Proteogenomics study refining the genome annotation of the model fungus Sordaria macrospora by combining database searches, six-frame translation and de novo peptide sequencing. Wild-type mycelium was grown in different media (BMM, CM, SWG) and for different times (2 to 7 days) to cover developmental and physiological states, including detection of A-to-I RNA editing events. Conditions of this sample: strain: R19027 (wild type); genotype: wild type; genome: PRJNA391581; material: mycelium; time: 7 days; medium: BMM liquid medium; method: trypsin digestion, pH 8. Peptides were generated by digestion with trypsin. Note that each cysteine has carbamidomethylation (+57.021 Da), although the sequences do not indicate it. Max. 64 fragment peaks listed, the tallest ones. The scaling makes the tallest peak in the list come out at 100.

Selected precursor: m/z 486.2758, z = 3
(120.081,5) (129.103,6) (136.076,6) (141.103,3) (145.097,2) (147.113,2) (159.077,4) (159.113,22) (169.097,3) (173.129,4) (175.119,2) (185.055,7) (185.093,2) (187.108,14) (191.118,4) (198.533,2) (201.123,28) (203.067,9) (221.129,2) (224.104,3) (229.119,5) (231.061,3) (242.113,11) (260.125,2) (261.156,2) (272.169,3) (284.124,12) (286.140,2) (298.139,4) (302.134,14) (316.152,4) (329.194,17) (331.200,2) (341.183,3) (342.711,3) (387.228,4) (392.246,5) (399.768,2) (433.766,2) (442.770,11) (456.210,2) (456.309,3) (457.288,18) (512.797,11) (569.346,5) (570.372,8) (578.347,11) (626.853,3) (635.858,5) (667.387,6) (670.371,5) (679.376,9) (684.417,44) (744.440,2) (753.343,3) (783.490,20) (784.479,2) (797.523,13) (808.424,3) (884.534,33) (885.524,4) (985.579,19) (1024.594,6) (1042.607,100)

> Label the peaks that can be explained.
* 175.12 = y1 +R
* 272.17 = y2 +P
* 329.19 = y3 +G
* 457.29 = y4 +K
* 570.37 = y5 +I
* 684.42 = y6 +N
* 342.71 = y6^2
* 783.49 = y7 +V
* 392.25 = y7^2
* 884.53 = y8 +T
* 442.77 = y8^2
* 985.58 = y9 +T
* 1042.61 = y10 +G
* 578.35 = y11^2 +I
* 635.86 = y12^2 +N(deam)
* 679.38 = y13^2 +S
* 187.11 = b2 +VS
* 302.13 = b3 +N(deam)
* 667.39 = y6-17
* 433.77 = y8-18^2
* 1024.59 = y10-18
* 512.80 = y10-18^2
* 569.35 = y11-18^2
* 626.85 = y12-18^2
* 670.37 = y13-18^2
* 169.10 = b2-18
* 284.12 = b3-18
* 159.11 = a2
* 159.08 = internal GT
* 173.13 = internal TV-28
* 185.06 = internal SN(deam)-18
* 201.12 = internal TV
* 203.07 = internal SN(deam)
* 229.12 = internal N(deam)I
* 242.11 = internal GTT-18
* 260.13 = internal GTT
* 286.14 = internal N(deam)IG
* 298.14 = internal SN(deam)I-18
* 316.15 = internal SN(deam)I

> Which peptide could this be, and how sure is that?
VSN(deam)IGTTVNIKGPR, confident

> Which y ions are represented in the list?
y1, y2, y3, y4, y5, y6, y7, y8, y9, y10, y11, y12 and y13.

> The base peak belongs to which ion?
The peak at m/z 1042.607 is assigned to y10, which represents the last 10 residues (GTTVNIKGPR), charge 1+.

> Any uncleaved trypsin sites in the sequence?
No cut occurred after K11, so the count is 1.

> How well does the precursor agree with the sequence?
The theoretical m/z is 486.2755, which gives an error of +0.7 ppm.